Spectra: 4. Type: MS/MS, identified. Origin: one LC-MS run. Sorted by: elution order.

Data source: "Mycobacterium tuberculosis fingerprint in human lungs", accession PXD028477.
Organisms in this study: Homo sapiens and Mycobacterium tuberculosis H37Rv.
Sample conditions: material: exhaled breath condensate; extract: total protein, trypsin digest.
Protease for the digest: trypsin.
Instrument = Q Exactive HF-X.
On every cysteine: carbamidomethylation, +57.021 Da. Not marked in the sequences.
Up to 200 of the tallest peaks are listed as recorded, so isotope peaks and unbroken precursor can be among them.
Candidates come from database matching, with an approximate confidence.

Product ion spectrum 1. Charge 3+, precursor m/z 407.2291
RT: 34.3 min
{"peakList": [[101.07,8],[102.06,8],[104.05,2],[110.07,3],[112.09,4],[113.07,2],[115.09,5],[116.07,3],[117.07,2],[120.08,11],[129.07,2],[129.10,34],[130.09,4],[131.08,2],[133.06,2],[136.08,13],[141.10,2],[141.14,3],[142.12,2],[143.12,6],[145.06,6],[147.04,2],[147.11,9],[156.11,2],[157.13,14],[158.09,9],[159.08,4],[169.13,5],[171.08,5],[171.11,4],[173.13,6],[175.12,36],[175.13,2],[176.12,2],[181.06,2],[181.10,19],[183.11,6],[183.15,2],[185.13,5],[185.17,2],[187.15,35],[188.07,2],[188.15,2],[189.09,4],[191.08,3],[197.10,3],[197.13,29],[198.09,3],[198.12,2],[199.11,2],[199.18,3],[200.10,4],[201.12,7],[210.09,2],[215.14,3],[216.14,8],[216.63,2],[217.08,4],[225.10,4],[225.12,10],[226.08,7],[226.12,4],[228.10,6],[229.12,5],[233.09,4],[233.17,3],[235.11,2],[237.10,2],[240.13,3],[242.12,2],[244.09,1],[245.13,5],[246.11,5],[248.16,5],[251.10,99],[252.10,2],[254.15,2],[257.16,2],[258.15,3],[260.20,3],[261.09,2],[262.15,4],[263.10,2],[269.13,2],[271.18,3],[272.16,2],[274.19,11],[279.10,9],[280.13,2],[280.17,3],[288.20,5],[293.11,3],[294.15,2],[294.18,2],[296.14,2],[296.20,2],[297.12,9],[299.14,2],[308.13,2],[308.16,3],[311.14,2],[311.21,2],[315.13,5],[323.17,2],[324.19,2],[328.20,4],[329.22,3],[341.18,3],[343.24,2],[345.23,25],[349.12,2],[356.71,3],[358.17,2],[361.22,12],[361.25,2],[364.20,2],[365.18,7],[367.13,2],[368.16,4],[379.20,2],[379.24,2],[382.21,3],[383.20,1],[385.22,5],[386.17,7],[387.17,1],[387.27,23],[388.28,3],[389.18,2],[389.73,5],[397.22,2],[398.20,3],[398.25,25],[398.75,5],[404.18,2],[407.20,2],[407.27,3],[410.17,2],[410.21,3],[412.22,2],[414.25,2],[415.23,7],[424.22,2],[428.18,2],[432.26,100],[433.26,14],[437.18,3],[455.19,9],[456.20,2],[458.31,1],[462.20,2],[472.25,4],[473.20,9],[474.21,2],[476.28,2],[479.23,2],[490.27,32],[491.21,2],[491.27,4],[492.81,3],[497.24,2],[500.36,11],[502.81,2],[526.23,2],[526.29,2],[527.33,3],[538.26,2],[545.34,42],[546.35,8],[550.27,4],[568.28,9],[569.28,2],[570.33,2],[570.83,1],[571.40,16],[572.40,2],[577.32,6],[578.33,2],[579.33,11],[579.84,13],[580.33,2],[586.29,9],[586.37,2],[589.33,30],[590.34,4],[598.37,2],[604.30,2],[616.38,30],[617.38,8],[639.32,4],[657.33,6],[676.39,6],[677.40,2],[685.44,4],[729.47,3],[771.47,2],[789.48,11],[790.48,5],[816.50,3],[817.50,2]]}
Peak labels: 112.09 = R-NH3 immonium, 117.07 = a2, 145.06 = b2, 158.09 = y1-NH3, 175.12 = y1, 176.12 = y1 isotope, 216.63 = y4(2+), 228.10 = b3-H2O, 240.13 = int. ISG-H2O, 246.11 = b3, 254.15 = int. ASL-H2O, 258.15 = int. ISG, 271.18 = y2-NH3, 272.16 = int. ASL, 288.20 = y2, 315.13 = b4-H2O, 328.20 = y3-NH3, 345.23 = y3, 386.17 = b5-H2O, 387.17 = b5-H2O isotope, 404.18 = b5, 414.25 = y4-H2O, 415.23 = y4-NH3, 432.26 = y4, 433.26 = y4 isotope, 473.20 = b6-H2O, 474.21 = b6-H2O isotope, 491.21 = b6, 527.33 = y5-H2O, 545.34 = y5, 546.35 = y5 isotope, 586.29 = b7-H2O, 598.37 = y6-H2O, 604.30 = b7, 616.38 = y6, 617.38 = y6 isotope, 657.33 = b8-H2O, 729.47 = y7, 816.50 = y8, 817.50 = y8 isotope
Proposed sequence: SGTSASLAISGLR
Estimated confidence: 0.99

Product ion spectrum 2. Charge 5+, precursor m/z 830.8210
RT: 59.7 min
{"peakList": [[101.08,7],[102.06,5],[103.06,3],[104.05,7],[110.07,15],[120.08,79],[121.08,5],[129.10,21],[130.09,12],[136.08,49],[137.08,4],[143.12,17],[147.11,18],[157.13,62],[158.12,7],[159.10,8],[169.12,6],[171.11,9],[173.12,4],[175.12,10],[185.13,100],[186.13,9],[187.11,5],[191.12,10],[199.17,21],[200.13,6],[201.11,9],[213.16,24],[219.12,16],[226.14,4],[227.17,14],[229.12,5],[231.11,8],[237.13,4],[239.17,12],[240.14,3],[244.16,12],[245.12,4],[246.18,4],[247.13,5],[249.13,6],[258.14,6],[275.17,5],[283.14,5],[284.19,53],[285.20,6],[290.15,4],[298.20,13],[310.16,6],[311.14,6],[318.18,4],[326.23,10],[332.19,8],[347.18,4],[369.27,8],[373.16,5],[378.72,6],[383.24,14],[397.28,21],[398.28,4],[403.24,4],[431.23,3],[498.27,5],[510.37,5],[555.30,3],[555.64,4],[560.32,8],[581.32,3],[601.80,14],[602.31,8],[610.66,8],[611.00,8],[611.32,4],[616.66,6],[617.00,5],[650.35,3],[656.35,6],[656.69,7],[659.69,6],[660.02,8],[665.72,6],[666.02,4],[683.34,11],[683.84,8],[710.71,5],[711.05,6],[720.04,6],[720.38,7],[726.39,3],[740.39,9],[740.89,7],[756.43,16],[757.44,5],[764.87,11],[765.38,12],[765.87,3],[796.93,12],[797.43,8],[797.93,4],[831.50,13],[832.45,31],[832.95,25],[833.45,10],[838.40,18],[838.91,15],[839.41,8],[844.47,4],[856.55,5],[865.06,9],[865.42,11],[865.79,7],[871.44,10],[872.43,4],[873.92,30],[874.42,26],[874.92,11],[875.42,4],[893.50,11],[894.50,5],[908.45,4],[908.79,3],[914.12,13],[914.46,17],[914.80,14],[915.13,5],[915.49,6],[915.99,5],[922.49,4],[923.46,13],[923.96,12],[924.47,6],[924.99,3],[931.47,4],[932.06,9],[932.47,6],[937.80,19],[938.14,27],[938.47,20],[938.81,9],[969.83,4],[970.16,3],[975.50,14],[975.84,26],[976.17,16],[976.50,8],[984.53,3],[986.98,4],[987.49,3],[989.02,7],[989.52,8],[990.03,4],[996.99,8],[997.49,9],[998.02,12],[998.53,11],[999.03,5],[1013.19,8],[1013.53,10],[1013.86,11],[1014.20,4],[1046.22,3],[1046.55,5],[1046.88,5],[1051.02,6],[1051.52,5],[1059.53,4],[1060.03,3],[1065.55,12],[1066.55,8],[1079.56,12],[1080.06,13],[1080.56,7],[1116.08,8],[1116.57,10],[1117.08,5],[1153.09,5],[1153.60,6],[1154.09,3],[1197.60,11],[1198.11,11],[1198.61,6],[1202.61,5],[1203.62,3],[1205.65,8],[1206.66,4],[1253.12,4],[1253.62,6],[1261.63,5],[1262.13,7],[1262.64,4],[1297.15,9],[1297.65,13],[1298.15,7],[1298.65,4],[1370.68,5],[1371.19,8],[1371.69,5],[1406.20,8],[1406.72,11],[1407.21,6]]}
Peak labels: 110.07 = H immonium, 120.08 = F immonium, 121.08 = F immonium isotope, 136.08 = Y immonium, 137.08 = Y immonium isotope, 175.12 = y1, 378.72 = y7(2+), 555.30 = b15(3+), 555.64 = b15(3+) isotope, 560.32 = y5, 601.80 = y11(2+), 602.31 = y11(2+) isotope, 616.66 = b17(3+), 617.00 = b17(3+) isotope, 683.34 = y12(2+), 683.84 = y12(2+) isotope, 720.04 = b19(3+), 720.38 = b19(3+) isotope, 740.39 = b13(2+), 740.89 = b13(2+) isotope, 756.43 = y7, 764.87 = y13(2+), 765.38 = y13(2+) isotope, 765.87 = y13(2+) 2nd isotope, 796.93 = b14(2+), 797.43 = b14(2+) isotope, 797.93 = b14(2+) 2nd isotope, 832.45 = b15(2+), 832.95 = b15(2+) isotope, 833.45 = b15(2+) 2nd isotope, 838.40 = y14(2+), 838.91 = y14(2+) isotope, 839.41 = y14(2+) 2nd isotope, 873.92 = y15(2+), 874.42 = y15(2+) isotope, 874.92 = y15(2+) 2nd isotope, 875.42 = y15(2+) 3rd isotope, 893.50 = y8, 894.50 = y8 isotope, 915.49 = b17-H2O(2+), 915.99 = b17-H2O(2+) isotope, 923.46 = y16(2+), 923.96 = y16(2+) isotope, 924.47 = y16(2+) 2nd isotope, 989.02 = b18-H2O(2+), 989.52 = b18-H2O(2+) isotope, 990.03 = b18-H2O(2+) 2nd isotope, 996.99 = y17(2+), 997.49 = y17(2+) isotope, 998.02 = b18(2+), 998.53 = b18(2+) isotope, 999.03 = b18(2+) 2nd isotope, 1065.55 = y10, 1066.55 = y10 isotope, 1079.56 = b19(2+), 1080.06 = b19(2+) isotope, 1080.56 = b19(2+) 2nd isotope, 1153.09 = b20(2+), 1153.60 = b20(2+) isotope, 1154.09 = b20(2+) 2nd isotope, 1197.60 = b31(3+), 1202.61 = y11, 1205.65 = b11, 1206.66 = b11 isotope
Proposed sequence: RTLTSVSVFVDHHLAPSFYFVAFYYHGDHPVANSLR
Estimated confidence: 0.99

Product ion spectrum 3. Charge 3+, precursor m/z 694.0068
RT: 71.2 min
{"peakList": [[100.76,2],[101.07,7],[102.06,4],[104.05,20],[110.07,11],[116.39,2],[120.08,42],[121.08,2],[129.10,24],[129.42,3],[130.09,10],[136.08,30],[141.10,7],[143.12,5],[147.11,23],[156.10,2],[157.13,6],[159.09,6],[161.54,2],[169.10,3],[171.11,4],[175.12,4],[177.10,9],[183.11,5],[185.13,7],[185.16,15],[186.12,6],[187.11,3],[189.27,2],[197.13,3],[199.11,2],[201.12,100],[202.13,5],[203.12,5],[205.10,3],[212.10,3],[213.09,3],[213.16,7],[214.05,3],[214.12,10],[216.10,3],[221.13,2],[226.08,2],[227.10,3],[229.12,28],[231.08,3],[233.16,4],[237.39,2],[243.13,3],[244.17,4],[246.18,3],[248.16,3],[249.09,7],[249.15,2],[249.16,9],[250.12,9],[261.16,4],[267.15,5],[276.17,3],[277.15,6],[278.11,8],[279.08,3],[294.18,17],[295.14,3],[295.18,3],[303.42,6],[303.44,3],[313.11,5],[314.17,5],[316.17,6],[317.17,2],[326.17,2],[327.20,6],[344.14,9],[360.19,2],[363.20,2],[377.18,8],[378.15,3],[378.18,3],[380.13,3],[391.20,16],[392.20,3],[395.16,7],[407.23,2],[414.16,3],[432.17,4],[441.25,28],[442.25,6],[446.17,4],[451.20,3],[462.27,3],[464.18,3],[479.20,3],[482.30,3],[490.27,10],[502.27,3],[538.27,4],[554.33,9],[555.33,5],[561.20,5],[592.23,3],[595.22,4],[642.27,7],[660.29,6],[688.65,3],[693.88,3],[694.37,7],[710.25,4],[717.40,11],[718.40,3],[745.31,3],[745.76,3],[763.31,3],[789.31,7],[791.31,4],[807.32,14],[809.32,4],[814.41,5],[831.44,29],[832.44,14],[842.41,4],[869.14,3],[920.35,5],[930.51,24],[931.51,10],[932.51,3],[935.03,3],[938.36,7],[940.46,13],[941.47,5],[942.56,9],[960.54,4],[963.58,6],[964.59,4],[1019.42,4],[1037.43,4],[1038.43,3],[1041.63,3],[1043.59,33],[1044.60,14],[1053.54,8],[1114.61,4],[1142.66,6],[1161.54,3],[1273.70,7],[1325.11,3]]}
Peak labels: 101.07 = Q immonium, 104.05 = M immonium, 120.08 = F immonium, 121.08 = F immonium isotope, 129.10 = y1-H2O, 130.09 = y1-NH3, 136.08 = Y immonium, 147.11 = y1, 185.16 = int. VL-CO, 186.12 = int. VN-CO, 201.12 = a2, 202.13 = a2 isotope, 213.16 = int. VL, 214.12 = int. VN, 216.10 = int. SQ, 221.13 = y3(2+), 229.12 = b2, 231.08 = int. TM(ox)-H2O, 233.16 = int. IF-CO, 249.09 = int. TM(ox), 250.12 = int. NY-CO, 261.16 = int. IF, 267.15 = int. FF-CO, 276.17 = y2-H2O, 277.15 = y2-NH3, 278.11 = int. NY, 279.08 = int. M(ox)M, 294.18 = y2, 295.14 = int. FF, 295.18 = y2 isotope, 327.20 = int. LVN, 344.14 = b3, 377.18 = int. VNY, 378.15 = int. M(ox)MV, 378.18 = int. VNY isotope, 380.13 = int. TM(ox)M, 391.20 = int. NYI, 392.20 = int. NYI isotope, 432.17 = int. DSQT, 441.25 = y3, 442.25 = y3 isotope, 464.18 = int. SQTM(ox), 479.20 = int. TM(ox)MV, 490.27 = int. LVNY, 538.27 = int. NYIF, 554.33 = y4, 555.33 = y4 isotope, 642.27 = b6-H2O, 660.29 = b6, 717.40 = y5, 718.40 = y5 isotope, 789.31 = b7-H2O, 807.32 = b7, 814.41 = y6-NH3, 831.44 = y6, 832.44 = y6 isotope, 920.35 = b8-H2O, 930.51 = y7, 931.51 = y7 isotope, 932.51 = y7 2nd isotope, 938.36 = b8, 1019.42 = b9-H2O, 1037.43 = b9, 1038.43 = b9 isotope, 1043.59 = y8, 1044.60 = y8 isotope, 1142.66 = y9, 1273.70 = y10
Proposed sequence: DLDSQTM(ox)MVLVNYIFFK
Estimated confidence: 0.99

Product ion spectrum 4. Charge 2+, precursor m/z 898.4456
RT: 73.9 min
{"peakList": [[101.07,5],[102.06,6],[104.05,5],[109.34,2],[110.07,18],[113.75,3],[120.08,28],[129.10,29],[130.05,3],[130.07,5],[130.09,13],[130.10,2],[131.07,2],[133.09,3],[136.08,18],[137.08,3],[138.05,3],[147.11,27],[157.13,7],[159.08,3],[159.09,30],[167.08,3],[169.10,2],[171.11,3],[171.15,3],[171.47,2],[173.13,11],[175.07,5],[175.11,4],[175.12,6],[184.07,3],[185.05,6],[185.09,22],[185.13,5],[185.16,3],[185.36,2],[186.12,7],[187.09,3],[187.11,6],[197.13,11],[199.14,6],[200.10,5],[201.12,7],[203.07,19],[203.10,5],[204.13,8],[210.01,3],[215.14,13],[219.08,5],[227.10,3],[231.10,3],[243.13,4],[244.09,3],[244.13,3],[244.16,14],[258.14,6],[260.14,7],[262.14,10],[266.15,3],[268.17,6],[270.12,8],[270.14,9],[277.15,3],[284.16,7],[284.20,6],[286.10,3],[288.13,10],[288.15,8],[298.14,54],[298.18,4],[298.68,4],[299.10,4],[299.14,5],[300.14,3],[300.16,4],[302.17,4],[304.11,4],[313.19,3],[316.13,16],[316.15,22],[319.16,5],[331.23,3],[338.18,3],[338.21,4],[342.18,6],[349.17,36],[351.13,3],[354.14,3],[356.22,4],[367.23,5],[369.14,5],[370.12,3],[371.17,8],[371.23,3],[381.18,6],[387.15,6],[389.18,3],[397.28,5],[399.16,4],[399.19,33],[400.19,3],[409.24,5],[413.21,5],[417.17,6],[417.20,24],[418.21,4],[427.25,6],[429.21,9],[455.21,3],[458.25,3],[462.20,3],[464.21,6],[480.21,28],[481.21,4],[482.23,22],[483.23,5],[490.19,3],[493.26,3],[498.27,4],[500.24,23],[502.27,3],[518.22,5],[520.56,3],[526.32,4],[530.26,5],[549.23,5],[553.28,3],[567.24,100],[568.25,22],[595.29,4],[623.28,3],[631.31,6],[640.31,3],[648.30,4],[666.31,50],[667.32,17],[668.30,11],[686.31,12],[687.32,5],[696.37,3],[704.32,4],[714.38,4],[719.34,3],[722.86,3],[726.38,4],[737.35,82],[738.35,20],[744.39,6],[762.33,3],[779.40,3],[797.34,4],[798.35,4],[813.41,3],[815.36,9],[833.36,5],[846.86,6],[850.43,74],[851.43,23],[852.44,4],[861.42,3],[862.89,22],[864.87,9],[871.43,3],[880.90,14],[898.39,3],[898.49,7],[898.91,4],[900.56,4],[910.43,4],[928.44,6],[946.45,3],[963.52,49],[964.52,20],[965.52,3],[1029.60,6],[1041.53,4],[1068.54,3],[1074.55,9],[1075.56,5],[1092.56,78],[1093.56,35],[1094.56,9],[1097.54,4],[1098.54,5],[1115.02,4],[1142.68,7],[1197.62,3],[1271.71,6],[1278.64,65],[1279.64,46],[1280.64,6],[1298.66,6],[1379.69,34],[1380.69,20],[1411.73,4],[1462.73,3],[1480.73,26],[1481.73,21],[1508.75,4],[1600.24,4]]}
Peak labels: 102.06 = E immonium, 104.05 = M immonium, 129.10 = y1-H2O, 130.09 = y1-NH3, 147.11 = y1, 157.13 = int. LA-CO, 159.09 = W immonium, 169.10 = int. VS-H2O, 171.11 = int. AV, 173.13 = int. SI-CO, 175.07 = a2, 175.11 = int. TT-CO, 185.05 = b2-H2O, 185.09 = int. TT-H2O, 185.13 = int. LA, 187.11 = int. VS, 197.13 = int. IT-H2O, 201.12 = int. SI, 203.07 = b2, 203.10 = int. TT, 215.14 = int. IT, 219.08 = int. SM, 243.13 = int. EI, 244.13 = y2-H2O, 258.14 = int. AVS, 260.14 = int. TW-CO, 262.14 = y2, 270.12 = int. TW-H2O, 284.16 = int. SIT-H2O, 284.20 = int. LAV, 288.13 = int. TW, 288.15 = a3, 298.14 = b3-H2O, 302.17 = int. SIT, 316.13 = int. WE, 316.15 = b3, 338.21 = int. EIL-H2O, 349.17 = y3, 356.22 = int. EIL, 371.17 = int. TTW-H2O, 371.23 = int. LAVS, 389.18 = int. TTW, 397.28 = int. ILAV, 399.19 = b4-H2O, 400.19 = b4-H2O isotope, 417.20 = b4, 418.21 = b4 isotope, 427.25 = int. EILA, 429.21 = int. WEI, 462.20 = y4-H2O, 480.21 = y4, 481.21 = y4 isotope, 500.24 = b5-H2O, 518.22 = int. TTWE, 530.26 = int. TWEI, 549.23 = y5-H2O, 567.24 = y5, 568.25 = y5 isotope, 631.31 = y11-NH3(2+), 648.30 = y6-H2O, 666.31 = y6, 667.32 = y6 isotope, 686.31 = b6-H2O, 687.32 = b6-H2O isotope, 704.32 = b6, 719.34 = y7-H2O, 737.35 = y7, 738.35 = y7 isotope, 815.36 = b7-H2O, 833.36 = b7, 850.43 = y8, 851.43 = y8 isotope, 852.44 = y8 2nd isotope, 928.44 = b8-H2O, 946.45 = b8, 963.52 = y9, 964.52 = y9 isotope, 965.52 = y9 2nd isotope, 1041.53 = b9-H2O, 1074.55 = y10-H2O, 1075.56 = y10-H2O isotope, 1092.56 = y10, 1093.56 = y10 isotope, 1094.56 = y10 2nd isotope, 1278.64 = y11, 1279.64 = y11 isotope, 1280.64 = y11 2nd isotope, 1298.66 = b12-H2O, 1379.69 = y12, 1380.69 = y12 isotope, 1462.73 = y13-H2O, 1480.73 = y13, 1481.73 = y13 isotope
Proposed sequence: DSITTWEILAVSMSDK
Estimated confidence: 0.99